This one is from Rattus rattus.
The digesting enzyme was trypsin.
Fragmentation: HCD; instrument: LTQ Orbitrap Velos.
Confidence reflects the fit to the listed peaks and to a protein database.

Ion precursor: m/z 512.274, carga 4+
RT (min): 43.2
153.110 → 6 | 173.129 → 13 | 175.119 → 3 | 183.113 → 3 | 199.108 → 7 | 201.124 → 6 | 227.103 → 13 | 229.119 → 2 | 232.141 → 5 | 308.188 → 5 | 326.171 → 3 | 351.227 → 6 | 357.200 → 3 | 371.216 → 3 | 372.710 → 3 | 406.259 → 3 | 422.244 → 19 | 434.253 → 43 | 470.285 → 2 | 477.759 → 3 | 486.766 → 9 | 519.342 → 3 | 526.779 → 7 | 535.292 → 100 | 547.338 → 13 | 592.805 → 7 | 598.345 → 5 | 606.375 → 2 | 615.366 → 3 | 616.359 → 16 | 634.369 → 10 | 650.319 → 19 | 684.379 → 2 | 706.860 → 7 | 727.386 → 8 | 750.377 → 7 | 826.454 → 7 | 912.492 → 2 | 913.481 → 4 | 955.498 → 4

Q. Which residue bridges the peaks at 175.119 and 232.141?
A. The gap amounts to 57.022; the matching residue is glycine (G) at residue mass 57.021.

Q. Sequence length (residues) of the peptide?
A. Residues: 15.

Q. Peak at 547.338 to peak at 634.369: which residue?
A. Subtraction gives 87.031, which matches the residue mass of serine (S) (87.032).

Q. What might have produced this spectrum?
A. (itraq8)-ELSLDDPEVEQVRGR
Est. probability: 0.99
Close rivals: none

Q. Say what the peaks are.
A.
mz,ion
173.13,internal LS-28
175.12,y1
183.11,internal LS-18
199.11,internal PE-28
201.12,internal LS
227.10,internal PE
229.12,internal LD
232.14,y2
308.19,y5^2
326.17,internal PEV
357.20,y9^3
371.22,y3-17
372.71,y6^2
406.26,a1
422.24,y7^2
434.25,b1
470.29,y4-17
477.76,y8-18^2
486.77,y8^2
519.34,a2
526.78,y9-17^2
535.29,y9^2
547.34,b2
592.81,y10^2
598.35,y5-17
606.38,a3
615.37,y5
616.36,b3-18
634.37,b3
650.32,y11^2
706.86,y12^2
727.39,y6-17
750.38,y13^2
826.45,y7-17
955.50,y8-17

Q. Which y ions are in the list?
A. y1, y2, y5, y6, y7, y8, y9, y10, y11, y12 and y13.

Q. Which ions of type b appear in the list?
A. b1, b2 and b3.

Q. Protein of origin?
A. Alanyl-tRNA editing protein Aarsd1 (Aarsd1, Q5XI97, Rattus norvegicus), residues 172 to 186.

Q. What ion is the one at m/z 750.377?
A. The peak at m/z 750.377 comes from y13^2, that is, the last 13 residues (SLDDPEVEQVRGR), charge 2+.